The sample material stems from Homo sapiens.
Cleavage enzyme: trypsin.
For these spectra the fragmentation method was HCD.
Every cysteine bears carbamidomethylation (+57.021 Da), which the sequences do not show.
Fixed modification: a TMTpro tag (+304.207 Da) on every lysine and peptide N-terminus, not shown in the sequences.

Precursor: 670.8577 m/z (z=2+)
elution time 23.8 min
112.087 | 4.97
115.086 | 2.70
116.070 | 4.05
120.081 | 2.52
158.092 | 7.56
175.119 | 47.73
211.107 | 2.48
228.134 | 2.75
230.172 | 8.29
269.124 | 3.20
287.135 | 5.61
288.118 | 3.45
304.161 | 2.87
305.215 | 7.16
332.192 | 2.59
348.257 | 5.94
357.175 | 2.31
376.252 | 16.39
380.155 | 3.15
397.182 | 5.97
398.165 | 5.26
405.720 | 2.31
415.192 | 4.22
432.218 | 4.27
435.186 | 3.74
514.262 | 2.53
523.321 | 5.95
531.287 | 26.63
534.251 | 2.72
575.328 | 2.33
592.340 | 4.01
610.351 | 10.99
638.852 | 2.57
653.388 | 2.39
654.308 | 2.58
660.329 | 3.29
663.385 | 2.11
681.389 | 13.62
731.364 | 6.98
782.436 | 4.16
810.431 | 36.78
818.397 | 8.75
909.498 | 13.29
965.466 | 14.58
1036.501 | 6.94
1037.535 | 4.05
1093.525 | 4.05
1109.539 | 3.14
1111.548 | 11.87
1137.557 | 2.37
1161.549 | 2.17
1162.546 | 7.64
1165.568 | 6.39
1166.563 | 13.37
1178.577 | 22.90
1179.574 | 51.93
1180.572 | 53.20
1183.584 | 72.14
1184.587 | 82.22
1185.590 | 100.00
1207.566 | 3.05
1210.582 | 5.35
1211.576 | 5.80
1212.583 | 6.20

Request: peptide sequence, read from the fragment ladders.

The precursor at m/z 670.8577 with charge 2+ has a neutral mass of 1339.701 Da.

y ions read from the C-terminal end; the starting point is water plus a proton (19.018):
y1 175.119: +156.101 = R
y2 304.161: +129.042 = E
y3 432.218: +128.057 = Q
y4 531.287: +99.069 = V
y5 660.329: +129.042 = E
y6 731.364: +71.035 = A
y7 818.397: +87.033 = S
y8 965.466: +147.069 = F
Taking the last y ion from MH+ leaves 375.24 = A with the terminal +304.21

b ladder from the N-terminus, baseline proton = 1.007:
b1 376.252: +375.245 = A with the terminal +304.21
b2 523.321: +147.069 = F
b3 610.351: +87.030 = S
b4 681.389: +71.038 = A
b5 810.431: +129.042 = E
b6 909.498: +99.067 = V
Beyond the last b ion, up to the whole peptide (MH+, less water): 413.20 = residues not identified by this step

For the matched peptide, AFSAEVQER, the calculated mass is 1339.706 Da.

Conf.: 0.99
Ions assigned: 112.087 is imm R-NH3; 120.081 is imm F; 158.092 is y1-NH3; 175.119 is y1; 287.135 is y2-NH3; 288.118 is int. SAE; 304.161 is y2; 305.215 is tag ion; 348.257 is a1; 357.175 is int. EVQ; 376.252 is b1; 415.192 is y3-NH3; 432.218 is y3; 435.186 is int. FSAE; 514.262 is y4-NH3; 523.321 is b2; 531.287 is y4; 592.340 is b3-H2O; 610.351 is b3; 653.388 is a4; 660.329 is y5; 663.385 is b4-H2O; 681.389 is b4; 731.364 is y6; 782.436 is a5; 810.431 is b5; 818.397 is y7; 909.498 is b6; 965.466 is y8